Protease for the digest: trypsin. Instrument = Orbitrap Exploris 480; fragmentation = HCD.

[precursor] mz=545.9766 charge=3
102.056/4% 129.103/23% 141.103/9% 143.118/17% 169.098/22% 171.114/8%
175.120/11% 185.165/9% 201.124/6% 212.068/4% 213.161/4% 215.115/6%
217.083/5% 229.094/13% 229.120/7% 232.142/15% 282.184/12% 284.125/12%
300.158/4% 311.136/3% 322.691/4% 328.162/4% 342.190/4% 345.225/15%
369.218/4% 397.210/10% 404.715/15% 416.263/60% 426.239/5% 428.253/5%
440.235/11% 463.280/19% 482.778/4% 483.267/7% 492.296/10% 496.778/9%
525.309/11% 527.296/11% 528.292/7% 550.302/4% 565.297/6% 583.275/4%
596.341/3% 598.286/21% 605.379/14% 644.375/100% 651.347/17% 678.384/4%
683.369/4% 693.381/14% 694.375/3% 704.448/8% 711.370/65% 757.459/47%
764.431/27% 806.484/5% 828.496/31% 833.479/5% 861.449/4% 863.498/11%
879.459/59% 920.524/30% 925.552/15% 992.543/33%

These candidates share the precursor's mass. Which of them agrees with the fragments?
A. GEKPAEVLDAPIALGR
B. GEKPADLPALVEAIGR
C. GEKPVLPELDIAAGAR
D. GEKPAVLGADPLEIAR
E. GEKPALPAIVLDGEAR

Option B: GEKPADLPALVEAIGR. Series b and y, matched ions: 7 for A, 17 for B, 2 for C, 1 for D and 4 for E.

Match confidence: confident, 99%
Peak identities:
175.12: y1 +R
232.14: y2 +G
345.23: y3 +I
416.26: y4 +A
644.38: y6 +VE
322.69: y6^2+
757.46: y7 +L
828.50: y8 +A
925.55: y9 +P
463.28: y9^2+
598.29: b6
711.37: b7 +L
404.72: b8^2+ +P
879.46: b9 +A
440.24: b9^2+
992.54: b10 +L
496.78: b10^2+
215.12: y2-NH3
527.30: y5-H2O
861.45: b9-H2O
694.38: b14-NH3^2+
141.10: int PA-CO
143.12: int IG-CO
169.10: int PA
171.11: int IG
185.17: int LV-CO
201.12: int DL-CO
213.16: int LV
229.12: int DL
282.18: int LPA
284.13: int PAD
300.16: int ADL
397.21: int PADL
426.24: int EKPA
565.30: int PADLPA
102.06: immonium E
Looks chimeric with: NNVLTDFIR, 2+, precursor 546.30. Ions: b2 229.09, b3 328.16, y4 550.30, y5 651.35, y6 764.43, y7 863.50